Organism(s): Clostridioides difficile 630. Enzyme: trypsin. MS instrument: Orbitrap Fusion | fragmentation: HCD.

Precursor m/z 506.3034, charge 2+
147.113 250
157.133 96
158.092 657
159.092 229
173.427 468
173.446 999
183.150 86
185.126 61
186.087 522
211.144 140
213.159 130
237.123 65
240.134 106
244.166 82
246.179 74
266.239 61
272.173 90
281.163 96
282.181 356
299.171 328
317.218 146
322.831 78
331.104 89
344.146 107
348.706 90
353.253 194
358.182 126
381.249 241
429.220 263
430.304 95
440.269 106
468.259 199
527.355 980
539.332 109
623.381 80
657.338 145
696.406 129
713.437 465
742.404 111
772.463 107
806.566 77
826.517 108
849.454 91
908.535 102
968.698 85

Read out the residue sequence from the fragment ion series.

The uncharged mass of the precursor at m/z 506.3034 (2+) is 1010.592 Da.

The y-ion series, read from the C-terminus, with a start of 19.018 (water plus a proton):
y1 147.113: +128.095 = K
y2 246.179: +99.066 = V
y3 317.218: +71.039 = A
y4 430.304: +113.086 = L/I
y5 527.355: +97.051 = P
y6 713.437: +186.082 = W
y7 826.517: +113.080 = L/I
MH+ - last y ion: 185.08 = perhaps A + N, or G + Q (order unknown)

b ladder, read from the N-terminal end, beginning with a proton (1.007):
b2 186.087: +185.080 = perhaps A + N, or G + Q (order unknown)
b3 299.171: +113.084 = L/I

That gives [gap 185.080]LWPLAVK; these steps do not settle the rest. L is written for L/I.

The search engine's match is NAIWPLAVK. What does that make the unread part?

185.080 = NA (calculated 185.080)
Total: 1010.591 Da calculated, 1010.592 Da from the precursor.

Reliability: firm
Peak annotations:
ion	m/z
y5+	527.355
a2+	158.092
b2+	186.087
y6+	713.437
internal PLA	282.181
b3+	299.171
y1+	147.113
internal PLAV	381.249
imm W	159.092
internal AIWP	468.259
y3+	317.218
internal PL	211.144
y6-NH3+	696.406
y7+	826.517
b3-H2O+	281.163
internal AI-CO	157.133
y4+	430.304
y6-NH3++	348.706
internal PL-CO	183.150
y2+	246.179
internal AI	185.126